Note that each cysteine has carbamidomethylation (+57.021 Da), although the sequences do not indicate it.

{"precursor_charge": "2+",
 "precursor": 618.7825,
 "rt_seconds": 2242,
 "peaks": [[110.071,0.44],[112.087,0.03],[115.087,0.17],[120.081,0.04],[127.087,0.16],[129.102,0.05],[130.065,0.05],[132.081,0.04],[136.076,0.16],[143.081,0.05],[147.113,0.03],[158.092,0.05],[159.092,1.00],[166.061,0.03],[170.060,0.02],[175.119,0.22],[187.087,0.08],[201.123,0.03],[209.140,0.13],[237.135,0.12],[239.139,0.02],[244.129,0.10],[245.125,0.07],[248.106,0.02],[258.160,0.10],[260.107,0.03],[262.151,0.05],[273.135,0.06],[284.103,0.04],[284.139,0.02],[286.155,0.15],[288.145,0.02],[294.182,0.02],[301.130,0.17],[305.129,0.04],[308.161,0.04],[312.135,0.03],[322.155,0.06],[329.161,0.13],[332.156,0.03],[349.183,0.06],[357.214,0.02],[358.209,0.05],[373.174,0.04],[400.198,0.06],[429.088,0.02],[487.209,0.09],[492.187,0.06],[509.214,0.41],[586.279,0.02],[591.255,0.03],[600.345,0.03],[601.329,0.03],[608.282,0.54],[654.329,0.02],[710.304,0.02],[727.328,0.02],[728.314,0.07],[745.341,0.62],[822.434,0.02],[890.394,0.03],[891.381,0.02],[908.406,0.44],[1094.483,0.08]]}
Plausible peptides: {"[+43.0058]-VWYHVCSSR": "99%"}
Modified residues: carbamylation on the N-terminus; Elemental formula: C54H77N17O15S; Theoretical neutral mass: 1235.5506 Da; Mass error: -0.1 ppm; Matched intensity: 80%; Bond coverage: 8 of 8; Source protein: ATP-dependent RNA helicase DDX1 (DDX1, Q92499); Order taken from the database: none
Ion assignments: imm(H) (110.07); imm(R-NH3) (112.09); a1 (115.09); imm(Y) (136.08); b1 (143.08); y1-NH3 (158.09); imm(W) (159.09); y1 (175.12); HV-CO internal (209.14); HV internal (237.14); y2-NH3 (245.13); VC internal (260.11); y2 (262.15); YH-CO internal (273.14); YH internal (301.13); b2 (329.16); y3-NH3 (332.16); y3 (349.18); y6(2+) (373.17); YHV internal (400.20); WYH internal (487.21); y4-NH3 (492.19); y4 (509.21); WYHV internal (586.28); y5-NH3 (591.26); y5 (608.28); y6-H2O (727.33); y6-NH3 (728.31); y6 (745.34); y7-H2O (890.39); y7-NH3 (891.38); y7 (908.41); y8 (1094.48)

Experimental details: Source organism: Homo sapiens. The sample: clinical group: histologically normal; time: adult; material: CD4+ T cells; extract: basic reversed-phase peptide fractionation; method: basic reversed-phase fractionation, LTQ Orbitrap Velos; fraction: 21. The sample was digested using trypsin. The method of fragmentation was HCD.